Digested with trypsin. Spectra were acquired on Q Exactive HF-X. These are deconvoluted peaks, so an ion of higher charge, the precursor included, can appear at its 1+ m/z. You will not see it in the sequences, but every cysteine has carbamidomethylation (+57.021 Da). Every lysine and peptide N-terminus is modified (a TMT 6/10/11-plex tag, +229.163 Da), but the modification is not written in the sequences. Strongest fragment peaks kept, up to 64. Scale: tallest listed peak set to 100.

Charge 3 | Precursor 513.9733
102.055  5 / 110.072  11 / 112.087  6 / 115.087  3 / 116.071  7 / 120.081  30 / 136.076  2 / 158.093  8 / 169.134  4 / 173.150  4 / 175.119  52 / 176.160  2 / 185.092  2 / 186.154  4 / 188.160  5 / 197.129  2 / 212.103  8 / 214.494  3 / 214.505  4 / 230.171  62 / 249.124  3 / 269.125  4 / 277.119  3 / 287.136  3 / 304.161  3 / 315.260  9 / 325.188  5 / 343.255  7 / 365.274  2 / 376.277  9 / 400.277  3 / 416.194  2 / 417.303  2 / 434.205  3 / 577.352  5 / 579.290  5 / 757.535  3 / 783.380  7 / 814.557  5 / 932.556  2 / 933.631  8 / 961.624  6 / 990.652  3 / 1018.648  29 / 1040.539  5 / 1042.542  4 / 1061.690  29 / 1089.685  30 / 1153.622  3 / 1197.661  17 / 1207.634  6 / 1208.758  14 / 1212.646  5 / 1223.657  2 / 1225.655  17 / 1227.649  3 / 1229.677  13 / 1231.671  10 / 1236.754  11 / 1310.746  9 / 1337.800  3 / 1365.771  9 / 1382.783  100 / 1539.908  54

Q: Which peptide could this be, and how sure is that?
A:
1. LGKGFGAFER | very high, 99%

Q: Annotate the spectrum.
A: {"E immonium": 102.055, "R-NH3 immonium": 112.087, "F immonium": 120.081, "y1-NH3": 158.093, "y1": 175.119, "whole tag": 230.171, "y2-NH3": 287.136, "y2": 304.161, "a1": 315.260, "b1": 343.255, "b2": 400.277, "y3-NH3": 434.205, "y5": 579.290, "b3": 757.535, "y7": 783.380, "b4": 814.557, "a5": 933.631, "b5": 961.624, "a6": 990.652, "b6": 1018.648, "a7": 1061.690, "b7": 1089.685, "y9": 1197.661, "a8": 1208.758, "b8": 1236.754, "p": 1539.908}

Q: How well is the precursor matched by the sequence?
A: With a calculated m/z of 513.9731, the error comes to +0.4 ppm.

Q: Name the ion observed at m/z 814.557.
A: For m/z 814.557, the assignment is b4: the first 4 residues (LGKG), charge 1+.

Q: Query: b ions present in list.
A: b1, b2, b3, b4, b5, b6, b7 and b8.